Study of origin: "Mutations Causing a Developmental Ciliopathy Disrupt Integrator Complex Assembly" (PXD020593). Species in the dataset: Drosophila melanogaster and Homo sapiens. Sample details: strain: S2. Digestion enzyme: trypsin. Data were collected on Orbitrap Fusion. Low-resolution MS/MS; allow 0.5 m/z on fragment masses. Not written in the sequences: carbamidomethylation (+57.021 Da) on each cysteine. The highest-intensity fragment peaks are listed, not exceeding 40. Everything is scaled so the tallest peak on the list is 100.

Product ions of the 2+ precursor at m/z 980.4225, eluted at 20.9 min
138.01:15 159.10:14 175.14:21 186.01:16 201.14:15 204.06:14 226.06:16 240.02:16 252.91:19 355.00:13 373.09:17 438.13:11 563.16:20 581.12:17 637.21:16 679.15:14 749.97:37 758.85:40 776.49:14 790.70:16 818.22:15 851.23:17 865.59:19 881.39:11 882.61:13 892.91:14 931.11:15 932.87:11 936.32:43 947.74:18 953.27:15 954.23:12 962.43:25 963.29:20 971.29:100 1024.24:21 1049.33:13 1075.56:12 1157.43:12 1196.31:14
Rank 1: EENAHDSQLWACTWGR - 0.99
Modified residues: only the fixed ones | Molecular formula: C83H118N26O28S | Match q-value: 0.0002 | Source protein: Uncharacterized protein (Ski8, Q9XZ19) | Taxon: Drosophila melanogaster | Order taken from the database: D6-Q8, W10-G15
Interpreted peaks: y1+ = 175.14 | y7+ = 936.32 | y8+ = 1049.33 | y12++ = 758.85 | y14++ = 851.23 | b3+ = 373.09 | b5+ = 581.12 | b9+ = 1024.24 | b3-H2O+ = 355.00 | b5-H2O+ = 563.16 | y5+ or b6-NH3+ = 679.15 | y6+ or y12-H2O++ = 749.97 | prec-H2O++ = 971.29 | imm W = 159.10